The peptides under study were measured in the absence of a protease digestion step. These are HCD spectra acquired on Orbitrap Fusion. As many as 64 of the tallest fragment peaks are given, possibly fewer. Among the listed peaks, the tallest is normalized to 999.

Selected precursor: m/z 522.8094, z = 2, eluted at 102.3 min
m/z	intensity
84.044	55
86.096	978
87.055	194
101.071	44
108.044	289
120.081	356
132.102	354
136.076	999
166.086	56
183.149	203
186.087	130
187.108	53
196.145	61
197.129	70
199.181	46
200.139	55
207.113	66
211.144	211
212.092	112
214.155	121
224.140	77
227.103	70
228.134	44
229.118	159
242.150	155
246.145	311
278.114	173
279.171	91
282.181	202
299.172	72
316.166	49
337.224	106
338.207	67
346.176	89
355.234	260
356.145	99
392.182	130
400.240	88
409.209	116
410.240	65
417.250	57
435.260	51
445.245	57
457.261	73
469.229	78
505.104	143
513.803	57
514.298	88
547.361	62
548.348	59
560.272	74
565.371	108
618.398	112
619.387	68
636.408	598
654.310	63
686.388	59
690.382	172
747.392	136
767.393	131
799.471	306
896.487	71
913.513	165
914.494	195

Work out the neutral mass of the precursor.
It is 1043.604 Da, since (m/z − 1.00728) × 2 gives that value.

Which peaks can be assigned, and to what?
132.102: y1+, 246.145: y2+, 409.209: y3+, 690.382: y6+, 242.150: b2+, 355.234: b3+, 565.371: b5+, 636.408: b6+, 799.471: b7+, 913.513: b8+, 228.134: y2-H2O+, 229.118: y2-NH3+, 392.182: y3-NH3+, 224.140: b2-H2O+, 337.224: b3-H2O+, 338.207: b3-NH3+, 435.260: b4-NH3+, 547.361: b5-H2O+, 548.348: b5-NH3+, 618.398: b6-H2O+, 619.387: b6-NH3+, 896.487: b8-NH3+, 101.071: a1+, 214.155: a2+, 513.803: p-H2O++, 514.298: p-NH3++, 183.149: LP-CO internal, 211.144: LP internal, 278.114: YN internal, 282.181: PLA internal, 445.245: PLAY internal, 84.044: immonium Q-NH3, 86.096: immonium L/I, 87.055: immonium N, 136.076: immonium Y

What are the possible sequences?
#1 QLLPLAYNL (99%)
Likely also present: GQLPEELFL, 2+, precursor 523.28. Ions: 186.087: b2+, 279.171: y2+, 299.172: b3+, 654.310: b6+, 747.392: y6+, 767.393: b7+